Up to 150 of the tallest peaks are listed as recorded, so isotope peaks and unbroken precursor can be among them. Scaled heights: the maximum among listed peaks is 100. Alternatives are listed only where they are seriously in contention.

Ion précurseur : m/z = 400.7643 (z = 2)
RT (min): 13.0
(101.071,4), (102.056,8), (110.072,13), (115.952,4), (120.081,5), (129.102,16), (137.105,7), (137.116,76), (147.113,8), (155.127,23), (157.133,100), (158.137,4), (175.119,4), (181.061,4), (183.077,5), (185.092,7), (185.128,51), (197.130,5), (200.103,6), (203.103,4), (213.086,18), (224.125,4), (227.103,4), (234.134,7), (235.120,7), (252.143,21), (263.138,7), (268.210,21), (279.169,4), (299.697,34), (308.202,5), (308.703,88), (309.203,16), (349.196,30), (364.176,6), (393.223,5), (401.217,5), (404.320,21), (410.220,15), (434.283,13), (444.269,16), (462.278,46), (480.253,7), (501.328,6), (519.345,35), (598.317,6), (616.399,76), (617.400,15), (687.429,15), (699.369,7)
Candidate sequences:
  LAPDK[Label:13C(6)15N(2)]LK[Label:13C(6)15N(2)] (firm)
Formula: C24[13C]12H65N5[15N]4O10 | Calculated mass: 799.5138 Da | Cleavages seen: 6 of 6 | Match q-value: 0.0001 | Order not shown by the fragments: none
Ions assigned: [(137.116, "y1-H2O+"), (155.127, "y1+"), (157.133, "a2+"), (158.137, "a2+ isotope"), (185.092, "int(PD-CO)"), (185.128, "b2+"), (213.086, "int(PD)"), (252.143, "int(DK[Label:13C(6)15N(2)])"), (268.210, "y2+"), (299.697, "y5-H2O++"), (308.703, "y5++"), (309.203, "y5++ isotope"), (349.196, "int(PDK[Label:13C(6)15N(2)])"), (404.320, "y3+"), (462.278, "int(PDK[Label:13C(6)15N(2)]L)"), (519.345, "y4+"), (616.399, "y5+"), (617.400, "y5+ isotope"), (687.429, "y6+")]

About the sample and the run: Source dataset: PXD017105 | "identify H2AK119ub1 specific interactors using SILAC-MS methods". Biological source: Homo sapiens. Sample details: strain: HEK293T; material: nuclear extract pull-down; extract: mononucleosome pull-down, in-gel digest; bait: H2AK119ub1 mononucleosome and unmodified H2A mononucleosome mixed. The proteins were cleaved with trypsin. Peptides were fragmented with HCD and the spectra were recorded on Q Exactive.